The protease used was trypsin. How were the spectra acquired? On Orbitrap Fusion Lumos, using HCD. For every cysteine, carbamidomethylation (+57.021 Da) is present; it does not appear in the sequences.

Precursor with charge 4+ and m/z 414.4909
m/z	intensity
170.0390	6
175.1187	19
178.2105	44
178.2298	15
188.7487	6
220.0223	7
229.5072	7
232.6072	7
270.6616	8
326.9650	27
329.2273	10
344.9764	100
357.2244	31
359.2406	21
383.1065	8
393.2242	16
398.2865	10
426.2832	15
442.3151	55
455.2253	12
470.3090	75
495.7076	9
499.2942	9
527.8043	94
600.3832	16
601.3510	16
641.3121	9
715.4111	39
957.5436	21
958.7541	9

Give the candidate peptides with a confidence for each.
RVTIMPK[GG]DIQLAR
How sure: almost certain, 99%

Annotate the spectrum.
527.8043 (y8(2+)) | 470.3090 (b4) | 442.3151 (a4) | 715.4111 (y6) | 357.2244 (b3) | 957.5436 (y7) | 359.2406 (y3) | 175.1187 (y1) | 600.3832 (y5) | 601.3510 (b5) | 455.2253 (int. PK[GG]D) | 329.2273 (a3)

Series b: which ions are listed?
b3, b4 and b5.